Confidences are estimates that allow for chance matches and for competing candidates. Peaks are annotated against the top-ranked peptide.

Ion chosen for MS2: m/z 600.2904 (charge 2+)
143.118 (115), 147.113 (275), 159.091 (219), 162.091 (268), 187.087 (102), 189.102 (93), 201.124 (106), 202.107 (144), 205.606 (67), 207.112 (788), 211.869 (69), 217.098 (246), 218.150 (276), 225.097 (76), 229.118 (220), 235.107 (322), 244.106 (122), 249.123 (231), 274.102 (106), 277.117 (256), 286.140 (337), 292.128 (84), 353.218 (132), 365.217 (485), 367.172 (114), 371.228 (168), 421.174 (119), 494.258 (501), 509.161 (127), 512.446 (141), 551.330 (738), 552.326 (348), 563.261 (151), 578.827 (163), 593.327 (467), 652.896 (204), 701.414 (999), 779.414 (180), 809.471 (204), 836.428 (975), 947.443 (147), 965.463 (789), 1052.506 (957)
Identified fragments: 147.113 [y1], 159.091 [imm(W)], 201.124 [y2-NH3], 207.112 [a2], 217.098 [b2-H2O], 218.150 [y2], 229.118 [internal VE], 235.107 [b2], 244.106 [internal GW], 249.123 [internal EF-CO], 274.102 [internal SEG], 277.117 [internal EF], 365.217 [y3], 421.174 [b4], 494.258 [y4], 593.327 [y5], 779.414 [y6], 836.428 [y7], 965.463 [y8], 1052.506 [y9]
Sequence: FSEGWVEFAK
Est. probability: 0.99
Other candidates: none found
Modified residues: none; Mass error: +0.3 ppm; Bonds covered: 9 of 9; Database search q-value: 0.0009; Stretches of unproven order: none

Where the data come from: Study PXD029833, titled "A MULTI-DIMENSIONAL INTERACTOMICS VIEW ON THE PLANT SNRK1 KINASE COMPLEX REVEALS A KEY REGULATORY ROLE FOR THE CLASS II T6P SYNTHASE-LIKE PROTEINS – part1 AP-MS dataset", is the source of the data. Derived from Arabidopsis thaliana. GSrhino tag affinity purification on IgG magnetic beads from total protein extracts (some with DSP cross-linking or digitonin, or TAP), on-bead or in-solution Trypsin/Lys-C digestion, label-free LC-MS/MS on LTQ Orbitrap Velos or Q Exactive. Proteolytic enzyme: trypsin.